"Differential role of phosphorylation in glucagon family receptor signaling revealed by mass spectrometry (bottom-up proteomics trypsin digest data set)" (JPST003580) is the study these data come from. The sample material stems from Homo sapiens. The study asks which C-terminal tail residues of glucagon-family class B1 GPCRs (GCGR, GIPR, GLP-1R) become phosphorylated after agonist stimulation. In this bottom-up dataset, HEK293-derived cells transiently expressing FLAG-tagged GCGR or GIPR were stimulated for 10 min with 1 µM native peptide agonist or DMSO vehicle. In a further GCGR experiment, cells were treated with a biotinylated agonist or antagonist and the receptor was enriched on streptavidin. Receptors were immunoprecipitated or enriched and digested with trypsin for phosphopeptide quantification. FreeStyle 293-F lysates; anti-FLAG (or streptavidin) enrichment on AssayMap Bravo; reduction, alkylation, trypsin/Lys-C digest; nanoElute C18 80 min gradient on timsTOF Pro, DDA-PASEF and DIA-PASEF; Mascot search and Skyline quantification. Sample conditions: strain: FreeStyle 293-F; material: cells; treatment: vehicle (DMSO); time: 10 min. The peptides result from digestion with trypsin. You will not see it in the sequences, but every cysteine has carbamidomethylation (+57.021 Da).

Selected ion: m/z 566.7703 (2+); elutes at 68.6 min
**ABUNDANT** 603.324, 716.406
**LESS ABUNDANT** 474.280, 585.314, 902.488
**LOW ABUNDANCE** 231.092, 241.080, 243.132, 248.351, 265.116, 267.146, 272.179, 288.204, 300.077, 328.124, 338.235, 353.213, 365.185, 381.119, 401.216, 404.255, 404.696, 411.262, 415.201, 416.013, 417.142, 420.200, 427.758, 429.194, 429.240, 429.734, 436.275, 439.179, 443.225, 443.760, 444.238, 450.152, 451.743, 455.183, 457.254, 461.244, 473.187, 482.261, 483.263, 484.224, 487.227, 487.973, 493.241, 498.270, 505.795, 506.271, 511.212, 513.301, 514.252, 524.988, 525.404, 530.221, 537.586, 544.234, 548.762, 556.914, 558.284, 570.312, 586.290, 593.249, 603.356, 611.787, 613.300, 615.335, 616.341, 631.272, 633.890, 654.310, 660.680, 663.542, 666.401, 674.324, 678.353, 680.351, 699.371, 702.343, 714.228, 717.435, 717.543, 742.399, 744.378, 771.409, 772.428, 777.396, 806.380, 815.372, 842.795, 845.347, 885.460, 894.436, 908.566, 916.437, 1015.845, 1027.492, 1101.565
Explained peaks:
* 716.41 = y5
* 603.32 = y4
* 474.28 = y3
* 902.49 = y6
* 585.31 = y4-H2O
* 417.14 = b3
* 457.25 = y3-NH3
* 288.20 = y2
* 586.29 = y4-NH3
* 451.74 = y6++
* 530.22 = b4
* 243.13 = internal LE
* 699.37 = y5-NH3
* 845.35 = b6
* 885.46 = y6-NH3
Sequences that fit:
  DDWLEWLR, 99%
Chemical formula: C53H73N13O15
Calculated mass: 1131.5349 Da
Mass error: -7.8 ppm
Intensity explained: 61%
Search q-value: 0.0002
Source protein: Serine/threonine-protein kinase mTOR (MTOR, P42345)
Species: Homo sapiens
Precursor neutral mass: 1131.526 Da
Residues the ladder does not order: L7-R8